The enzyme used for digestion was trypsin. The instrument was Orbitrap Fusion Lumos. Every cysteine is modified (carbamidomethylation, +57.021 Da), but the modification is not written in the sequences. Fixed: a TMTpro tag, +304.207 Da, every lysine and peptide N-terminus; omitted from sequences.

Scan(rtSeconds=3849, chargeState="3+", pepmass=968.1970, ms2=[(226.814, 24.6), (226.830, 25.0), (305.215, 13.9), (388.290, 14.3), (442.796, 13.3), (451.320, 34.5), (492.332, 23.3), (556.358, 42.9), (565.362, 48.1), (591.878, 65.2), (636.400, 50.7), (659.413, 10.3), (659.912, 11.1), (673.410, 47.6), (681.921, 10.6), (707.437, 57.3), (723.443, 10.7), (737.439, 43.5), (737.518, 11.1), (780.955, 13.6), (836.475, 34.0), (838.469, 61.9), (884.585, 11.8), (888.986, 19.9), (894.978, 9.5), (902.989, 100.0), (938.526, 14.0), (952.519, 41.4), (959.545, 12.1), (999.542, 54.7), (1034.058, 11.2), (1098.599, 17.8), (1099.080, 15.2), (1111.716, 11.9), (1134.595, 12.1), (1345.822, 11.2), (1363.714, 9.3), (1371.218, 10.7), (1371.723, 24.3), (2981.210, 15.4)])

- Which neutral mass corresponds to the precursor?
  Subtract 1.00728 from the m/z and multiply the result by 3: 2901.569 Da.

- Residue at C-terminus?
  K (lysine).

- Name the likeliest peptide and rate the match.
  KFVQAYQSDEVYEAANK - 99%

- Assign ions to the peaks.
  305.215,intact tag
442.796,b(2)++
451.320,y(1)
492.332,b(3)++
556.358,b(4)++
565.362,y(2)
591.878,b(5)++
636.400,y(3)
673.410,b(6)++
707.437,y(4)
737.439,b(7)++
737.518,b(1)
780.955,b(8)++
836.475,y(5)
838.469,b(9)++
884.585,b(2)
902.989,b(10)++
952.519,b(11)++
999.542,y(6)
1034.058,b(12)++
1111.716,b(4)
1345.822,b(6)